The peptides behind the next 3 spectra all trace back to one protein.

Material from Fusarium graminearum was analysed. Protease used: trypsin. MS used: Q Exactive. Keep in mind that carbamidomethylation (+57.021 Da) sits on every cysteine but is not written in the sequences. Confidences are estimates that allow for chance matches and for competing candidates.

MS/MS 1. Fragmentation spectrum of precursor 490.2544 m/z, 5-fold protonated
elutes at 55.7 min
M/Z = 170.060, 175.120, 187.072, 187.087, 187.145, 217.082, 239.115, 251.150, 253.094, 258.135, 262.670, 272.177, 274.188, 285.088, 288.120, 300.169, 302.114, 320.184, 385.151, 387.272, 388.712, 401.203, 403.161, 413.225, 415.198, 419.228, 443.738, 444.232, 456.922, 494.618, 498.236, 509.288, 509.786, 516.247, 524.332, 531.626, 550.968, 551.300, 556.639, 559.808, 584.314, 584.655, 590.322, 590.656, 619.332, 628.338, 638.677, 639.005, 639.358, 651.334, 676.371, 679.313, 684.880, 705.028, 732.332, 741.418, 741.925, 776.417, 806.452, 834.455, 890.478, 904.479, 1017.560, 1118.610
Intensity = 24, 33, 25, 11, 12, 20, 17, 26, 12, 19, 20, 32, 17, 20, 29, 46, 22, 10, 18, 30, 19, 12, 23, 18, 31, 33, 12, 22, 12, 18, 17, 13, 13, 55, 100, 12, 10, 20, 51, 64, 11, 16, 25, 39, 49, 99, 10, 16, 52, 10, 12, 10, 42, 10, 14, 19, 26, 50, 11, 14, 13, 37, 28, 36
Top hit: IWDTYTGELLHTLQHDHIVR
Chance of being right: 0.99
Fragment annotation: 175.120: y1 | 187.072: int(GE) | 217.082: int(DT) | 239.115: int(HT) | 251.150: int(LH) | 253.094: int(HD) | 262.670: y4++ | 272.177: a2 | 274.188: y2 | 288.120: int(TGE) | 300.169: b2 | 302.114: int(WD) | 320.184: y5++ | 385.151: int(WDT-H2O) | 387.272: y3 | 388.712: y6++ | 401.203: int(TGEL) | 403.161: int(WDT) | 415.198: b3 | 419.228: y10+++ | 443.738: y7-H2O++ | 444.232: y7-NH3++ | 456.922: y11+++ | 494.618: y12+++ | 498.236: b4-H2O | 509.288: y8++ | 509.786: y8++ M+1 | 516.247: b4 | 524.332: y4 | 551.300: y9-NH3++ | 556.639: y14+++ | 559.808: y9++ | 590.322: y15+++ | 590.656: y15+++ M+1 | 619.332: y10-H2O++ | 628.338: y10++ | 639.358: y5 | 676.371: y11-NH3++ | 679.313: b5 | 684.880: y11++ | 741.418: y12++ | 741.925: y12++ M+1 | 776.417: y6 | 834.455: y14++ | 904.479: y7 | 1017.560: y8 | 1118.610: y9

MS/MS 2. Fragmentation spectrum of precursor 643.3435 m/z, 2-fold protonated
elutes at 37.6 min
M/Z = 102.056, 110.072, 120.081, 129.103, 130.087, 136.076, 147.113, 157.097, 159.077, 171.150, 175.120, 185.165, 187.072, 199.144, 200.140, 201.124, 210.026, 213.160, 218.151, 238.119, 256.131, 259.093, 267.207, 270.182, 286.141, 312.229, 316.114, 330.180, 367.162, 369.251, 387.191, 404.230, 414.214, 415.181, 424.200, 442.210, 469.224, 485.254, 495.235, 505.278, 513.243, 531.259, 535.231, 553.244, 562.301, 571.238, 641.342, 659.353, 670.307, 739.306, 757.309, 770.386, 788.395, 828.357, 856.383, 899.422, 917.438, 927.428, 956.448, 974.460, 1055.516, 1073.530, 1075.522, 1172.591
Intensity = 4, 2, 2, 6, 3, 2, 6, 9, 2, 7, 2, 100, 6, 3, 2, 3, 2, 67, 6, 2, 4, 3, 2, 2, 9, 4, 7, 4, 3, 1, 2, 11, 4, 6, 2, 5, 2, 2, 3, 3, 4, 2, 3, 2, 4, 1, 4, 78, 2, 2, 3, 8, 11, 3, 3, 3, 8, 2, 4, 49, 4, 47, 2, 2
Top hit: LVVGEEPGTWAK
Chance of being right: 0.99
Fragment annotation: 102.056: E immonium | 129.103: y1-H2O | 130.087: y1-NH3 | 147.113: y1 | 157.097: int(VG) | 159.077: int(GT) | 171.150: int(VV-CO) | 185.165: a2 | 187.072: int(GE) | 199.144: int(VV) | 200.140: y2-H2O | 201.124: y2-NH3 | 213.160: b2 | 218.151: y2 | 238.119: int(PGT-H2O) | 256.131: int(PGT) | 259.093: int(EE) | 286.141: int(VGE) | 312.229: b3 | 316.114: int(GEE) | 330.180: y6++ | 369.251: b4 | 404.230: y3 | 415.181: int(VGEE) | 442.210: int(PGTW) | 505.278: y4 | 562.301: y5 | 641.342: y6-H2O | 659.353: y6 | 770.386: y7-H2O | 788.395: y7 | 899.422: y8-H2O | 917.438: y8 | 956.448: y9-H2O | 974.460: y9 | 1055.516: y10-H2O | 1073.530: y10 | 1172.591: y11

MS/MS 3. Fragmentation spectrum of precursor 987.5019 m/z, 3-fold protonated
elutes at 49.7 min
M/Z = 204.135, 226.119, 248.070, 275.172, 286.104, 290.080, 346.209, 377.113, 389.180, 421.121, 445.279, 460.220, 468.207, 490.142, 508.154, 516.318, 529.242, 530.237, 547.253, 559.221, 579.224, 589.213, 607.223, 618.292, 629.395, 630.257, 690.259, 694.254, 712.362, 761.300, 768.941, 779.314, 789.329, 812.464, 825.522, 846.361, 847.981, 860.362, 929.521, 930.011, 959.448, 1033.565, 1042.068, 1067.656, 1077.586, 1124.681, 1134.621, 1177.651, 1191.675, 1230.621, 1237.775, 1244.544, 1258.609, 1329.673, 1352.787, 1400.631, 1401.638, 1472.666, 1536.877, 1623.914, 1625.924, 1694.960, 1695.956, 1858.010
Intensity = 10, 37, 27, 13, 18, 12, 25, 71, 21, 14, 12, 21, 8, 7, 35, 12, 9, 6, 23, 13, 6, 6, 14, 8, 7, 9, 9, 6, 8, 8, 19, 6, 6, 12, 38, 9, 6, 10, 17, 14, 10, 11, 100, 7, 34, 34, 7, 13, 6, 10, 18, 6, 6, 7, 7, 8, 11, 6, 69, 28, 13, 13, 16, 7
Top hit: SCEMVSLAPQYASPSDIGGGKPVLAVAAGK
Chance of being right: 0.99
Fragment annotation: 204.135: y2 | 226.119: int(PQ) | 248.070: b2 | 275.172: y3 | 290.080: int(CE) | 346.209: y4 | 377.113: b3 | 389.180: int(PQY) | 421.121: int(CEM) | 445.279: y5 | 460.220: int(APQY) | 490.142: b4-H2O | 508.154: b4 | 516.318: y6 | 547.253: int(PQYAS) | 579.224: a5 | 589.213: b5-H2O | 607.223: b5 | 629.395: y7 | 694.254: b6 | 768.941: y17++ | 789.329: b7-H2O | 812.464: y18++ | 825.522: y9 | 847.981: y19++ | 860.362: b8-H2O | 929.521: y20++ | 1033.565: y22-NH3++ | 1042.068: y22++ | 1067.656: y12 | 1077.586: y23++ | 1124.681: y13 | 1177.651: y25++ | 1237.775: y14 | 1258.609: b25++ | 1352.787: y15 | 1536.877: y17 | 1623.914: y18 | 1694.960: y19 | 1695.956: y19 M+1 | 1858.010: y20

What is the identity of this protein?
Serine-threonine kinase receptor-associated protein (FUG_LOCUS220957, A0A2H3G5K8, Gibberella zeae).

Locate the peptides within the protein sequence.
IWDTYTGELLHTLQHDHIVR (95-114), SCEMVSLAPQYASPSDIGGGKPVLAVAAGK (211-240), LVVGEEPGTWAK (275-286).

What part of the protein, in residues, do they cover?
The covered part amounts to 62 of 349 residues (18%).